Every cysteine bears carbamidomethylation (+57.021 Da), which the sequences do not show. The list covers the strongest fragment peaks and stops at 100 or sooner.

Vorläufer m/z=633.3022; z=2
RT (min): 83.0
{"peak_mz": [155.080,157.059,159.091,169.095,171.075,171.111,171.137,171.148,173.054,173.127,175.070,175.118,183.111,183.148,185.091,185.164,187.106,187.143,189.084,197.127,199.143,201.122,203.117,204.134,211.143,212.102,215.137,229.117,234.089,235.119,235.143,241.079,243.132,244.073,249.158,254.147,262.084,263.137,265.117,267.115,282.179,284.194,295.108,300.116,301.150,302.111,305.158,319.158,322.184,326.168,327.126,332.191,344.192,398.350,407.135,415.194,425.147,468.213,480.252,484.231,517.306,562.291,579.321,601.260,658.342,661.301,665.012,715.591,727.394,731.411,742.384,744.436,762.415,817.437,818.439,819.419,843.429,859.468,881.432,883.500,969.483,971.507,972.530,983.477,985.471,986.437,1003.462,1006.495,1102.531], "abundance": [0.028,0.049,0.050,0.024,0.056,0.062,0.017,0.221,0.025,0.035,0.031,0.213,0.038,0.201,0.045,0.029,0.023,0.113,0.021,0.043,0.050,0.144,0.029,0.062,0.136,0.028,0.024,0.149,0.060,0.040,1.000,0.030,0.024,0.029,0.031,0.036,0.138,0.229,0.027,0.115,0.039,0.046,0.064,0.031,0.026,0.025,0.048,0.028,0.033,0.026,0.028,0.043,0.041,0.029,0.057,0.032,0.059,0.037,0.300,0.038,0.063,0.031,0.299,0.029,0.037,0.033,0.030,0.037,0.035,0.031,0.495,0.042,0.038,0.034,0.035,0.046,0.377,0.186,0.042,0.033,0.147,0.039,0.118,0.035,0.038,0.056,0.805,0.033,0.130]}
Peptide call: YVCTYVSAFR
Conf.: 99%
Modified residues: only the fixed ones
Calculated mass: 1264.5910 Da
Error: -0.9 ppm
Intensity explained: 55%
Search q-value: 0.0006
Measured neutral mass: 1264.590 Da
Residues whose order the peaks leave open: S7-A8
Annotated peaks: [(169.10, "int. VS-H2O"), (175.12, "y1+"), (187.11, "int. VS"), (234.09, "int. CT-CO"), (235.14, "a2+"), (244.07, "int. CT-H2O"), (262.08, "int. CT"), (263.14, "b2+"), (265.12, "int. TY"), (305.16, "y2-NH3+"), (322.18, "y2+"), (407.14, "int. CTY-H2O"), (425.15, "int. CTY"), (480.25, "y4+"), (562.29, "y5-NH3+"), (579.32, "y5+"), (742.38, "y6+"), (843.43, "y7+"), (986.44, "y8-NH3+"), (1003.46, "y8+"), (1102.53, "y9+")]

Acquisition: Cleaved with trypsin. Spectra were acquired by HCD fragmentation; the instrument was Q Exactive.